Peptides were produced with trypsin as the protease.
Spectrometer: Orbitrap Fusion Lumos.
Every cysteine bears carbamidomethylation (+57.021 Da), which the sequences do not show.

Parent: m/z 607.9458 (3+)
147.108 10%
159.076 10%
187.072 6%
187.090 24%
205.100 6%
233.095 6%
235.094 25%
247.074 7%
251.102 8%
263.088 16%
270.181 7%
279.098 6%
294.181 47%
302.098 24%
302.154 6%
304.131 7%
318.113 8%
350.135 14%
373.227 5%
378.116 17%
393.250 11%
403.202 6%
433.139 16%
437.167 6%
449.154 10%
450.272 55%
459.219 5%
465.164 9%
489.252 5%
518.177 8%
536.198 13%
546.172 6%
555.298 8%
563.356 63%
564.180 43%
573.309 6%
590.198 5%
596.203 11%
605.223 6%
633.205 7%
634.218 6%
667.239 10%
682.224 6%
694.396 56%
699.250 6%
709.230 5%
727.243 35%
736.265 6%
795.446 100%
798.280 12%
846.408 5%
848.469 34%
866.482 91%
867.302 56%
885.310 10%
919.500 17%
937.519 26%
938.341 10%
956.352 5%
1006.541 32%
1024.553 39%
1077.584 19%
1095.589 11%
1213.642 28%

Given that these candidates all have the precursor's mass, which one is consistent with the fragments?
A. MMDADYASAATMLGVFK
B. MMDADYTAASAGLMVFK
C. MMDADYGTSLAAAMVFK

Select A (MMDADYASAATMLGVFK).

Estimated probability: 0.99
Assigned peaks: y7+ = 795.446, y8+ = 866.482, y5+ = 563.356, b8-H2O+ = 867.302, y6+ = 694.396, y4+ = 450.272, y2+ = 294.181, b5+ = 564.180, y10+ = 1024.553, b6+ = 727.243, y8-H2O+ = 848.469, y10-H2O+ = 1006.541, y9+ = 937.519, a2+ = 235.094, int(DAD) = 302.098, y11-H2O+ = 1077.584, y9-H2O+ = 919.500, b3+ = 378.116, int(MDAD) = 433.139, b2+ = 263.088, int(ADY) = 350.135, b7+ = 798.280, y3+ = 393.250, y11+ = 1095.589, b8+ = 885.310, b9-H2O+ = 938.341, int(AS) = 159.076, b4+ = 449.154, int(DADY) = 465.164, int(DY-CO) = 251.102, int(MDA) = 318.113, int(MD) = 247.074, int(ATM) = 304.131, int(LGV) = 270.181, int(TM-CO) = 205.100, a6+ = 699.250, b5-H2O+ = 546.172, int(TM) = 233.095, int(DY) = 279.098, int(DYAS) = 437.167, int(MLG) = 302.154, int(TMLG) = 403.202, int(DA) = 187.072, b9+ = 956.352, b6-H2O+ = 709.230